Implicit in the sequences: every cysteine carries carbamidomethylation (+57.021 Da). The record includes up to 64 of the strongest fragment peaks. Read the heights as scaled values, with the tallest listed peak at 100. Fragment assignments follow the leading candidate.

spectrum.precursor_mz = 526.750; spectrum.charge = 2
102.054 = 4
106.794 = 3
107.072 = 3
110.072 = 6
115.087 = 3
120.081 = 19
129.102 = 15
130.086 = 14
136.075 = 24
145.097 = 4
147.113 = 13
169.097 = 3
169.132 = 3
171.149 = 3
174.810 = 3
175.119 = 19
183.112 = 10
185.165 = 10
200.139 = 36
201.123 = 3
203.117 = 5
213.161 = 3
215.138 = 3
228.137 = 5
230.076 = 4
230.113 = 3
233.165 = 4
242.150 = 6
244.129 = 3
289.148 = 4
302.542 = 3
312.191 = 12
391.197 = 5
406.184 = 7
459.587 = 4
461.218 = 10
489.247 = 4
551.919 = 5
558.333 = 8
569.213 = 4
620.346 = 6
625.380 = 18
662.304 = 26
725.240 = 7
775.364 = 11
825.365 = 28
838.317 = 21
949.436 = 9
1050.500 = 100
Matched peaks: y1 +R (175.119); y5 (662.304); y6 +Y (825.365); b2 +NL (228.137); b3 +Y (391.197); y7-17(2+) (461.218); a2 (200.139); Imm-Y (136.075)
Proposed peptide: NLYNNVCR 75%
Neutral mass: 1051.485 Da

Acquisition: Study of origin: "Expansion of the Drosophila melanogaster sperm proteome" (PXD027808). Organism of origin: Drosophila melanogaster. Conditions of this sample: strain: w1118; material: sperm from seminal vesicles; time: 7 days old; medium: cornmeal medium. Cleaved with trypsin. Measurements were performed with Q Exactive as the instrument.